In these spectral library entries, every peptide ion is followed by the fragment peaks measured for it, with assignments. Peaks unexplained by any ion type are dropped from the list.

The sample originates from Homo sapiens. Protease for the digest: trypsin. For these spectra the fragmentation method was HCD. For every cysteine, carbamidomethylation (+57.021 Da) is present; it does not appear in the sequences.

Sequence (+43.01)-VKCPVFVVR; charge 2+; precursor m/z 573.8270
BEGIN PEAKS
84.081 : 51 = imm K-NH3
120.081 : 11 = imm F
133.043 : 28 = imm C(cam)
175.119 : 28 = y1
254.149 : 21 = b2-NH3
271.176 : 45 = b2
274.185 : 8 = y2
357.159 : 5 = int(CPV)
358.726 : 4 = y6++
373.254 : 5 = y3
414.177 : 7 = b3-NH3
431.207 : 5 = b3
438.739 : 16 = y7++
503.291 : 4 = y4-NH3
520.324 : 18 = y4
619.394 : 6 = y5
716.444 : 100 = y6
876.475 : 93 = y7
END PEAKS
Conf.: firm